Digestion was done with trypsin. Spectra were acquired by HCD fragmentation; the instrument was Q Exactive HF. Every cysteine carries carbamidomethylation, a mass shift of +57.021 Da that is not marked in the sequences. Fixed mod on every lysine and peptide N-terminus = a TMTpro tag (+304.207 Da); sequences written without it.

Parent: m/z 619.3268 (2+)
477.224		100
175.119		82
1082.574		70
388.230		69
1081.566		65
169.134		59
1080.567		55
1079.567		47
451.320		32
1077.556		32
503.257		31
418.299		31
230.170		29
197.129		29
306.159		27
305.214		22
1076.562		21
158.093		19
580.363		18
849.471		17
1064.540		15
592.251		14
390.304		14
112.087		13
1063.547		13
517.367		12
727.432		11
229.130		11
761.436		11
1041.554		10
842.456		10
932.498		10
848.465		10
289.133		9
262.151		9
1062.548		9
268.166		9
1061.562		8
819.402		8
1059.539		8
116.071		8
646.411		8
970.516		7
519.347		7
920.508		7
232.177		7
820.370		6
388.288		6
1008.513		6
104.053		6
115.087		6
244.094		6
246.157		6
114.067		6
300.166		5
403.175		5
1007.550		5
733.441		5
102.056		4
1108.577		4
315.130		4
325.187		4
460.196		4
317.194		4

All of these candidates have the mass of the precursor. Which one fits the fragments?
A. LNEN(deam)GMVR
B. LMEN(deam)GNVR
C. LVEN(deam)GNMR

C: LVEN(deam)GNMR.

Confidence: near certain, 99%
Labelled peaks:
imm(E)	102.056
imm(M)	104.053
imm(R-NH3)	112.087
y1-NH3	158.093
y1	175.119
y2-NH3	289.133
cleaved tag	305.214
y2	306.159
a1	390.304
y3-NH3	403.175
b1	418.299
y4-NH3	460.196
y4	477.224
b2	517.367
y5	592.251
b3	646.411
a4	733.441
b4	761.436
b6	932.498
b7	1063.547